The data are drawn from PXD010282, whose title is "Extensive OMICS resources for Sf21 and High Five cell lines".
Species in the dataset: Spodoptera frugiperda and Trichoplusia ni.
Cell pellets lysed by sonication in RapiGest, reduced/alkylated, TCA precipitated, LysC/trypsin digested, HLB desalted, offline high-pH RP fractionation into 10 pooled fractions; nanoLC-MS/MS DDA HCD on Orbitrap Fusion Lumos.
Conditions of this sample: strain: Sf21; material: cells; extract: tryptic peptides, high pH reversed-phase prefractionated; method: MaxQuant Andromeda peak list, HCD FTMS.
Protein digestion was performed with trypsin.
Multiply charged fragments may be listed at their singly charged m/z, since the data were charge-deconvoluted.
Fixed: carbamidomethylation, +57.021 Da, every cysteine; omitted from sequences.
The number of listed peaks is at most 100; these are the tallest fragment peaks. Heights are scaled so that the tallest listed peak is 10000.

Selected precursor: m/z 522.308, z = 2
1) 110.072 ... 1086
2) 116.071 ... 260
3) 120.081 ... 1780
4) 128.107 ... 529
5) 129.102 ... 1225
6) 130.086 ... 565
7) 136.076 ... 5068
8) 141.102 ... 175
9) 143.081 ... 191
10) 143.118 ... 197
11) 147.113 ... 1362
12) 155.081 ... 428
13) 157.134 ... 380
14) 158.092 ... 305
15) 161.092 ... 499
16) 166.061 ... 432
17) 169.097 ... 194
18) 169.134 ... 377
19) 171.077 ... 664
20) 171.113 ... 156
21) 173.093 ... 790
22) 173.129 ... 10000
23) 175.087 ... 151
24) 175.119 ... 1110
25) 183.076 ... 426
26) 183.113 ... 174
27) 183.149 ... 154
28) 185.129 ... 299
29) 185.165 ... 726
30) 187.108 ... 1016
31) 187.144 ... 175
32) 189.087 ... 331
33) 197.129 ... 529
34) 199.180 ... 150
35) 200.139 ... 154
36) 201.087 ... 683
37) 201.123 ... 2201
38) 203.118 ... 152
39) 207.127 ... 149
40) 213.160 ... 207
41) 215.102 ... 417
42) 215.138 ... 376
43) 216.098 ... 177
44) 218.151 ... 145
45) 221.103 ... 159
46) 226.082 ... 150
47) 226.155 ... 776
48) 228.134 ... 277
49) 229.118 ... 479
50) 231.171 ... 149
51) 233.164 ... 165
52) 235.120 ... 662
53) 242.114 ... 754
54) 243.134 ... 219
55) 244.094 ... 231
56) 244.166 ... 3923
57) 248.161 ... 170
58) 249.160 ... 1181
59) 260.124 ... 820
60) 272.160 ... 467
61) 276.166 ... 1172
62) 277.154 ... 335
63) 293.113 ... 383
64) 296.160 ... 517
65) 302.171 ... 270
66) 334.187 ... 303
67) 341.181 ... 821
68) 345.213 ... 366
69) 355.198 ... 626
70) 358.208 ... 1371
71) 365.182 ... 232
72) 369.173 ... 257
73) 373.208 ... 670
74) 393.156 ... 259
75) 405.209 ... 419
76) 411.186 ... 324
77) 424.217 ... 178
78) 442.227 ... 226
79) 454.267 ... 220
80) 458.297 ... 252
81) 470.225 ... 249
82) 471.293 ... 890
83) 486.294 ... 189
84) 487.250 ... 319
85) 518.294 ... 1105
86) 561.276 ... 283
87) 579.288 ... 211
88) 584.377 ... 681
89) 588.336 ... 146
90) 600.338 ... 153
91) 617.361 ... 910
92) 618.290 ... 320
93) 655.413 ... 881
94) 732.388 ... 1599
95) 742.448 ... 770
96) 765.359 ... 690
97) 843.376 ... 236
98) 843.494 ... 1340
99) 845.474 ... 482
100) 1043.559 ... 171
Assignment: SITSAILNPK [near certain]
Chemical formula: C46H82N12O15; Intensity explained: 45%; Bonds covered: 8 of 9; Order not shown by the fragments: S1-I2
Explained peaks: 147.113 (y1), 244.166 (y2), 358.208 (y3), 471.293 (y4), 584.377 (y5), 655.413 (y6), 742.448 (y7), 843.494 (y8), 201.123 (b2), 302.171 (b3), 129.102 (y1-H2O), 130.086 (y1-NH3), 226.155 (y2-H2O), 341.181 (y3-NH3), 454.267 (y4-NH3), 183.113 (b2-H2O), 442.227 (b5-H2O), 173.129 (a2), 242.114 (internal TSA-H2O), 260.124 (internal TSA), 272.160 (internal SAI), 373.208 (internal ITSA)